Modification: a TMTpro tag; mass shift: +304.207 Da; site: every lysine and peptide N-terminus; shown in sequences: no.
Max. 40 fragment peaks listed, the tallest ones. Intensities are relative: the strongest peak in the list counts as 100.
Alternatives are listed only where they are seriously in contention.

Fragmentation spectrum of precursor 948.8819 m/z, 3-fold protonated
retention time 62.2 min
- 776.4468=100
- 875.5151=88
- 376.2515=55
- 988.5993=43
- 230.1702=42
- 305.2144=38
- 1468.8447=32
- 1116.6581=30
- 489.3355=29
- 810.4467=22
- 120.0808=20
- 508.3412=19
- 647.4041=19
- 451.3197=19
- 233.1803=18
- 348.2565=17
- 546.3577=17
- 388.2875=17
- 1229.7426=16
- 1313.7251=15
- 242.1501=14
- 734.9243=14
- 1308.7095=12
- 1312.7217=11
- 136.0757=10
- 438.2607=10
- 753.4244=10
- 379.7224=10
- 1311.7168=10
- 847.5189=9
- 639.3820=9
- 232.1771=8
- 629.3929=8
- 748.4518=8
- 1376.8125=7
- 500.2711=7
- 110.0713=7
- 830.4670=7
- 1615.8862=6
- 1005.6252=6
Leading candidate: ALGTEVIQLFPEKGNMGK (firm)
Mods: only the fixed ones; Molecular formula: C110[13C]21H217N25[15N]6O35S; Monoisotopic mass: 2843.6401 Da; Precursor mass error: -5.7 ppm; Bonds covered: 15 of 17; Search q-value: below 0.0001; Protein: Apoptosis-inducing factor 1, mitochondrial (AIFM1, O95831); Neutral mass: 2843.624 Da; Order not shown by the fragments: P11-K13
Explained peaks:
776.4468	b5
875.5151	b6
376.2515	b1
988.5993	b7
305.2144	intact tag
1468.8447	y8
1116.6581	b8
489.3355	b2
810.4467	y5
120.0808	immonium F
508.3412	y2
647.4041	b4
451.3197	y1
348.2565	a1
546.3577	b3
1229.7426	b9
242.1501	int(IQ)
734.9243	y8++
753.4244	y4
847.5189	a6
639.3820	y3
629.3929	b4-H2O
748.4518	a5
1376.8125	b10
830.4670	int(PEKGN)

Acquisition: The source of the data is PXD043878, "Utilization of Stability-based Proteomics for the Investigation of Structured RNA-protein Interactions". The sample derives from Homo sapiens. The sample: strain: LNCaP; material: nuclear lysate. The proteins had been digested by trypsin. Fragmentation was carried out by HCD, with Orbitrap Exploris 480 as the instrument.